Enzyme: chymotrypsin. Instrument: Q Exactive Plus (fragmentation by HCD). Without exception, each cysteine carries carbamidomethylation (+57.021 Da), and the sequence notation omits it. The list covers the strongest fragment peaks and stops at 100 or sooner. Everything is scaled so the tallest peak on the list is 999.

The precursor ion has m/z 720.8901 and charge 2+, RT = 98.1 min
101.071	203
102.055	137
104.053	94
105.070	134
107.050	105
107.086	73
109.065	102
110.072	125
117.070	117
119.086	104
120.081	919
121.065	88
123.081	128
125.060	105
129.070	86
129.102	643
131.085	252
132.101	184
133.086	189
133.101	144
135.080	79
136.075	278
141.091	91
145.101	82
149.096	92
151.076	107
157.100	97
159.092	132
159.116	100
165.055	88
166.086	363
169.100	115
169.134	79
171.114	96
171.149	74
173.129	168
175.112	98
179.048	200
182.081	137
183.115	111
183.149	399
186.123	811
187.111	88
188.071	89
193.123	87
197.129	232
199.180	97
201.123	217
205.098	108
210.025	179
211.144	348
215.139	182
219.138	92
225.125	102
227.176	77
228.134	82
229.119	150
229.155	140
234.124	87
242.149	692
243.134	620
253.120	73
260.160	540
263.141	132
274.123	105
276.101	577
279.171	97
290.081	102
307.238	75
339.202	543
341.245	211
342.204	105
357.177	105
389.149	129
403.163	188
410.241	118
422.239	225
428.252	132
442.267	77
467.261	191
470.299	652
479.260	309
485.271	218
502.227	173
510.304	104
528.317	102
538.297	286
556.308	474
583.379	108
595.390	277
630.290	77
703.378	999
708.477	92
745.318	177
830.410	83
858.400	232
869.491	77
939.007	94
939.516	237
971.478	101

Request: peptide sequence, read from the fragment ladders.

For the precursor at m/z 720.8901 in charge state 2+, the neutral mass is 1439.766 Da.

y-ion series, C-terminus onward, starting at 19.018 (water plus a proton):
y1 132.101: +113.083 = L/I
y2 260.160: +128.059 = Q
y4 470.299: +210.139 = a gap (could be L/I + P, in either order)
y5 583.379: +113.080 = L/I
Beyond the last y ion, up to the whole peptide (MH+): 857.39 = an unassigned stretch

The b series is read from the N-terminus and starts from a proton (1.007):
b2 274.123: +273.116 = a gap (could be C(+57.02) + L/I, or S + W, in either order)
b3 403.163: +129.040 = E
b4 502.227: +99.064 = V
b5 630.290: +128.063 = Q
b6 745.318: +115.028 = D
b7 858.400: +113.082 = L/I
b8 971.478: +113.078 = L/I

From these steps alone: <273.116>EVQDLL<210.139>QL. Read L as L or I.

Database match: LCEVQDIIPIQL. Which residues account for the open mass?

LC(+57.02) accounts for the 273.116 gap (calc. 273.115).
PI accounts for the 210.139 gap (calc. 210.137).
Its calculated mass is 1439.769 Da, and the precursor gives 1439.766.

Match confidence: 0.99
Peaks accounted for:
immonium Q: 101.07
immonium E: 102.06
y1: 132.10
y2-H2O: 242.15
y2-NH3: 243.13
y2: 260.16
b2: 274.12
b3: 403.16
y4: 470.30
b4: 502.23
y5: 583.38
b5: 630.29
b6: 745.32
a7: 830.41
b7: 858.40
b8: 971.48